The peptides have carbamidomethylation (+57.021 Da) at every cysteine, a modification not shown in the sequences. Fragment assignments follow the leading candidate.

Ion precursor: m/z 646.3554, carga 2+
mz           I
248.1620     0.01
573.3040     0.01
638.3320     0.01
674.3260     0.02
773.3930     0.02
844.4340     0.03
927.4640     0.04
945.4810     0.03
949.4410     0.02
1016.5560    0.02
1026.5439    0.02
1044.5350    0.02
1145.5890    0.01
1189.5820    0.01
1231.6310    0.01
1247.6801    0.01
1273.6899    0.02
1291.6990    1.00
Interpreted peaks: 248.16 -> y2 +TK, 674.33 -> b6, 773.39 -> b7 +V, 844.43 -> b8 +A, 945.48 -> b9 +T, 1044.54 -> b10 +V, 1145.59 -> b11 +T, 573.30 -> b11(2+), 927.46 -> b9-H2O, 1026.54 -> b10-H2O, 1016.56 -> a10, 1291.70 -> p
Leading candidate: GRAPEYVATVTK
Estimated confidence: secure, 99%
Modifications: none; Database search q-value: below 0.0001; Precursor neutral mass: 1290.696 Da; Order not shown by the fragments: G1-Y6

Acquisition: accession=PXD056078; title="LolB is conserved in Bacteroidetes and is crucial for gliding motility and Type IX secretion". The biological material was derived from Flavobacterium johnsoniae. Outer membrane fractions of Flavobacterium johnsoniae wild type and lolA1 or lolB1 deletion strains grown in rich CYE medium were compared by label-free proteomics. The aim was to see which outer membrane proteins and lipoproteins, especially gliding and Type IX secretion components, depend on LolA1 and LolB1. Cleaved with trypsin. Mass spectrometer used: timsTOF Pro.